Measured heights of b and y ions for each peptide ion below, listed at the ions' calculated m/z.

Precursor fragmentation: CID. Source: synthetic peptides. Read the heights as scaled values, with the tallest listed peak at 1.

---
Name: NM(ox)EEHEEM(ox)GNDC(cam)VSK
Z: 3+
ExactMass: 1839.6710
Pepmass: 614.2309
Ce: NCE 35
mz_values: [234.145, 262.086, 333.213, 361.661, 390.171, 391.128, 393.640, 458.161, 463.689, 493.244, 520.171, 528.210, 531.679, 560.190, 592.732, 608.271, 657.230, 661.261, 674.724, 722.314, 725.782, 754.740, 779.335, 786.272, 790.304, 847.790, 863.821, 915.315, 926.371, 1055.413, 1062.350, 1184.456]
intensity_values: [0.15, 0.17, 0.03, 0.02, 0.02, 0.04, 0.02, 0.12, 0.13, 0.19, 0.05, 0.06, 0.22, 0.10, 0.57, 0.19, 0.09, 0.11, 0.06, 0.16, 0.24, 0.03, 0.41, 0.05, 1.00, 0.10, 0.09, 0.09, 0.10, 0.02, 0.01, 0.01]
ann: ["y2", "b2", "y3", "y6²⁺", "y7²⁺", "b3", "b6²⁺", "b7²⁺", "y8²⁺", "y4", "b4", "y9²⁺", "b8²⁺", "b9²⁺", "y10²⁺", "y5", "b5", "y11²⁺", "b11²⁺", "y6", "y12²⁺", "b12²⁺", "y7", "b6", "y13²⁺", "b14²⁺", "y14²⁺", "b7", "y8", "y9", "b8", "y10"]

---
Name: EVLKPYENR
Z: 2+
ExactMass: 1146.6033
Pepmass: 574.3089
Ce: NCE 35
mz_values: [229.118, 284.179, 289.162, 339.664, 342.202, 403.711, 418.204, 460.253, 470.297, 509.788, 567.350, 581.268, 678.321, 806.416, 859.456, 919.500]
intensity_values: [0.06, 0.01, 0.06, 0.01, 0.04, 0.12, 0.04, 0.08, 0.01, 0.06, 0.03, 0.03, 1.00, 0.10, 0.04, 0.05]
ann: ["b2", "b5²⁺", "y2", "y5²⁺", "b3", "y6²⁺", "y3", "y7²⁺", "b4", "y8²⁺", "b5", "y4", "y5", "y6", "b7", "y7"]

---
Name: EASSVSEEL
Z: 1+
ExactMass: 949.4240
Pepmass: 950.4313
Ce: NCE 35
mz_values: [390.187, 474.219, 477.219, 561.251, 576.288, 663.320, 690.294, 750.352, 819.337]
intensity_values: [0.04, 0.38, 0.25, 0.16, 0.12, 0.20, 0.30, 0.32, 1.00]
ann: ["y3", "b5", "y4", "b6", "y5", "y6", "b7", "y7", "b8"]

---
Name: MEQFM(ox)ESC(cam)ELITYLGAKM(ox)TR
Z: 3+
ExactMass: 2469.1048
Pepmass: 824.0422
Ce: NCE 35
mz_values: [261.090, 276.167, 389.149, 478.255, 528.779, 536.217, 551.297, 585.321, 622.334, 641.863, 679.356, 683.253, 706.384, 786.400, 792.440, 812.295, 829.916, 894.437, 899.327, 955.503, 967.955, 1024.462, 1041.489, 1056.551, 1059.358, 1097.980, 1105.518, 1148.504, 1169.635, 1301.485, 1414.569]
intensity_values: [0.04, 0.01, 0.10, 0.02, 0.03, 0.09, 0.02, 0.03, 0.04, 0.02, 0.09, 0.09, 0.05, 0.23, 0.07, 0.30, 0.15, 0.59, 0.03, 0.04, 0.63, 0.03, 1.00, 0.08, 0.01, 0.13, 0.39, 0.02, 0.06, 0.02, 0.02]
ann: ["b2", "y2", "b3", "y8²⁺", "y9²⁺", "b4", "y4", "y10²⁺", "y5", "y11²⁺", "y6", "b5", "y12²⁺", "y13²⁺", "y7", "b6", "y14²⁺", "y15²⁺", "b7", "y8", "y16²⁺", "b17²⁺", "y17²⁺", "y9", "b8", "b18²⁺", "y18²⁺", "b19²⁺", "y10", "b10", "b11"]

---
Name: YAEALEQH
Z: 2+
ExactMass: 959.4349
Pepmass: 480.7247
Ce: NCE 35
mz_values: [156.077, 235.108, 263.635, 284.135, 364.150, 399.193, 413.178, 435.187, 526.262, 548.271, 597.299, 677.314, 726.342, 797.379, 805.373]
intensity_values: [0.03, 0.58, 0.01, 0.07, 0.33, 0.02, 0.34, 0.36, 0.38, 0.20, 0.56, 0.05, 1.00, 0.10, 0.02]
ann: ["y1", "b2", "y4²⁺", "y2", "b3", "y7²⁺", "y3", "b4", "y4", "b5", "y5", "b6", "y6", "y7", "b7"]

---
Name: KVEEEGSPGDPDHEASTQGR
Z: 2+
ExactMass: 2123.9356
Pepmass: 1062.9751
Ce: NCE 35
mz_values: [461.247, 486.256, 548.279, 549.252, 615.298, 619.316, 672.320, 748.358, 759.352, 820.351, 856.405, 885.417, 949.393, 998.928, 1000.444, 1028.453, 1097.497, 1212.524, 1240.533, 1269.545, 1366.598, 1377.592, 1506.634, 1510.652, 1639.694]
intensity_values: [0.01, 0.01, 0.01, 0.01, 0.03, 0.09, 0.03, 0.03, 0.15, 0.02, 0.02, 0.32, 0.04, 0.11, 0.02, 0.73, 1.00, 0.03, 0.12, 0.02, 0.26, 0.03, 0.04, 0.05, 0.02]
ann: ["y4", "b4", "y5", "y10²⁺", "b5", "y6", "b6", "y7", "b7", "y16²⁺", "b8", "y8", "y18²⁺", "y19²⁺", "y9", "b10", "y10", "y11", "b12", "y12", "y13", "b13", "b14", "y15", "y16"]

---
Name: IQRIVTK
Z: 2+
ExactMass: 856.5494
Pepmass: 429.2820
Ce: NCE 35
mz_values: [147.113, 230.660, 242.150, 248.160, 305.705, 347.229, 356.229, 372.740, 398.251, 460.313, 511.335, 610.404, 616.414, 711.451, 744.473]
intensity_values: [0.20, 0.06, 0.07, 0.41, 0.02, 0.10, 0.05, 0.24, 0.20, 0.06, 0.14, 1.00, 0.26, 0.69, 0.10]
ann: ["y1", "y4²⁺", "b2", "y2", "b5²⁺", "y3", "b6²⁺", "y6²⁺", "b3", "y4", "b4", "b5", "y5", "b6", "y6"]

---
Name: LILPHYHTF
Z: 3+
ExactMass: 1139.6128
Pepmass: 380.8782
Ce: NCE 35
mz_values: [166.086, 227.175, 267.134, 284.132, 287.689, 340.259, 352.661, 401.188, 437.312, 457.730, 488.274, 514.272, 567.256, 704.315, 801.368]
intensity_values: [0.34, 0.18, 0.05, 0.11, 0.02, 0.01, 0.25, 0.15, 0.03, 1.00, 0.08, 0.54, 0.02, 0.02, 0.04]
ann: ["y1", "b2", "y2", "y4²⁺", "b5²⁺", "b3", "y5²⁺", "y6²⁺", "b4", "y7²⁺", "b8²⁺", "y8²⁺", "y4", "y5", "y6"]

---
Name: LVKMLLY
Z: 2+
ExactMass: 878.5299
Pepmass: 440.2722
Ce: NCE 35
mz_values: [182.081, 213.160, 293.193, 295.165, 341.255, 349.735, 383.730, 408.249, 472.295, 539.290, 585.379, 667.385, 698.463, 766.453]
intensity_values: [0.55, 0.28, 0.04, 0.15, 0.02, 0.09, 0.02, 0.03, 0.02, 0.04, 0.17, 1.00, 0.92, 0.07]
ann: ["y1", "b2", "b5²⁺", "y2", "b3", "b6²⁺", "y6²⁺", "y3", "b4", "y4", "b5", "y5", "b6", "y6"]